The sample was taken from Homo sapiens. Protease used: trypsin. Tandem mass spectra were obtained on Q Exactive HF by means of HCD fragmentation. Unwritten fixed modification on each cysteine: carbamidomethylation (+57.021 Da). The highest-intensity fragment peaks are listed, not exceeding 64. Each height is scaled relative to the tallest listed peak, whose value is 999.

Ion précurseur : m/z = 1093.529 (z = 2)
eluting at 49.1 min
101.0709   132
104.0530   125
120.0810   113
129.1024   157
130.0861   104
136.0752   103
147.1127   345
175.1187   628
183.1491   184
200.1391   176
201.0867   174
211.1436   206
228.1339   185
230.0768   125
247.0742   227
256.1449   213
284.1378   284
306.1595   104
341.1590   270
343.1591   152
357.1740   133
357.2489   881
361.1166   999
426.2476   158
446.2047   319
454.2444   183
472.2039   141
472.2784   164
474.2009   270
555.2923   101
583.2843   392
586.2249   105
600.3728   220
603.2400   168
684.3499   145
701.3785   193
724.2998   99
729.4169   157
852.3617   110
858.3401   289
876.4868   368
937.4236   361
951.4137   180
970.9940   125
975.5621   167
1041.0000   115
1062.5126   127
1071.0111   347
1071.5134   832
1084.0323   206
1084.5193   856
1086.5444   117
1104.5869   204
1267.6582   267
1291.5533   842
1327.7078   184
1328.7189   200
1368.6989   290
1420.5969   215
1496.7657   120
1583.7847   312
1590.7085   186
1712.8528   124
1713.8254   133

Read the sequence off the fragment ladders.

Precursor m/z 1093.529, charge 2+, neutral mass 2185.043 Da.

In the y series, reading runs from the C-terminus and begins at water plus a proton (19.018):
y1 147.1127: +128.0949 = K
y3 357.2489: +210.1362 = a gap (could be L/I + P, in either order)
y4 472.2784: +115.0295 = D
y5 600.3728: +128.0944 = K
y6 729.4169: +129.0441 = E
y7 876.4868: +147.0699 = F
y8 975.5621: +99.0753 = V
y9 1104.5869: +129.0248 = E
y10 1267.6582: +163.0713 = Y
y11 1368.6989: +101.0407 = T
y12 1496.7657: +128.0668 = Q
y13 1583.7847: +87.0190 = S
From the last y ion to the intact peptide (MH+): 602.27 = an unread stretch

b ions, from the N-terminus, starting at a proton (1.007):
b2 247.0742: +246.0669 = a gap (could be D + M, in either order)
b3 361.1166: +114.0424 = N
b4 474.2009: +113.0843 = L/I
b5 603.2400: +129.0391 = E

Together the steps give (246.0669 Da)NLESQTYEVFEKD(210.1362 Da)K, with each open stretch written as its mass. Read L as L or I.

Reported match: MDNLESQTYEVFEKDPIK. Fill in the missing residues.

246.0669 Da is MD, whose residues add up to 246.067.
210.1362 Da is PI, whose residues add up to 210.137.
The whole peptide comes to 2185.025 Da, against 2185.043 measured.

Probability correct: 0.90
Annotation: 101.0709 imm Q; 104.0530 imm M; 120.0810 imm F; 129.1024 y1-H2O; 130.0861 y1-NH3; 136.0752 imm Y; 147.1127 y1; 183.1491 PI-CO internal; 200.1391 NL-CO internal; 211.1436 PI internal; 228.1339 NL internal; 230.0768 DN internal; 247.0742 b2; 343.1591 DNL internal; 357.1740 NLE internal; 357.2489 y3; 361.1166 b3; 446.2047 a4; 472.2039 DNLE internal; 472.2784 y4; 474.2009 b4; 586.2249 b5-NH3; 600.3728 y5; 603.2400 b5; 729.4169 y6; 876.4868 y7; 975.5621 y8; 1084.5193 parent-H2O++; 1104.5869 y9; 1267.6582 y10; 1368.6989 y11; 1496.7657 y12; 1583.7847 y13; 1712.8528 y14